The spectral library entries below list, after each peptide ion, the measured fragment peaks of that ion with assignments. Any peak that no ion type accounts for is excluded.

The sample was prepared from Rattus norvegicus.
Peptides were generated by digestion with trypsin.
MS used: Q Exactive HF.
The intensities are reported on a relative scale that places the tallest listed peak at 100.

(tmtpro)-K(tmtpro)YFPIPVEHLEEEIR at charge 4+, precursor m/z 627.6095
110.07	42	imm(H)
120.08	19	imm(F)
136.08	6	imm(Y)
169.13	10	internal PV-CO
175.12	9	y(1)
197.13	7	internal PV
223.16	3	internal HL-CO
249.10	3	internal EH-H2O
251.15	3	internal HL
267.11	4	internal EH
288.20	15	y(2)
305.21	4	cleaved tag
326.17	6	internal PVE
417.25	4	y(3)
546.29	8	y(4)
657.32	2	y(5)-H2O
675.33	25	y(5)
737.52	8	b(1)
788.41	38	y(6)
872.58	3	a(2)
900.58	32	b(2)
925.47	37	y(7)
1019.65	13	a(3)
1036.50	7	y(8)-H2O
1047.65	100	b(3)
1054.52	24	y(8)
1116.71	2	a(4)
1144.70	11	b(4)
1153.58	11	y(9)
1229.79	20	a(5)
1232.62	5	y(10)-H2O
1250.64	62	y(10)
1257.78	89	b(5)
1363.73	3	y(11)
1453.91	10	b(7)
1460.78	9	y(12)
1582.95	17	b(8)
1720.01	6	b(9)
2220.22	2	b(13)
2507.42	8	p
Assignment confidence: confident, 99%

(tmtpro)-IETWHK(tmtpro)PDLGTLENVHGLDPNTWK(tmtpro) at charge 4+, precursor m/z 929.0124
110.07	27	imm(H)
305.21	10	cleaved tag
418.30	8	b(1)
423.20	12	internal HGLD
451.32	32	y(1)
547.34	7	b(2)
637.40	18	y(2)
648.39	6	b(3)
738.45	13	y(3)
834.47	12	b(4)
852.49	7	y(4)
932.52	5	y(5)-NH3
949.54	100	y(5)
971.53	13	b(5)
1065.10	9	b(13)^2+
1177.65	6	y(7)
1234.68	24	y(8)
1371.73	28	y(9)
1375.83	11	a(6)
1403.83	70	b(6)
1615.91	24	b(8)
2098.12	6	y(16)
2225.22	10	b(14)-H2O
2292.19	6	y(18)-H2O
2746.47	8	b(19)-H2O
Assignment confidence: confident, 99%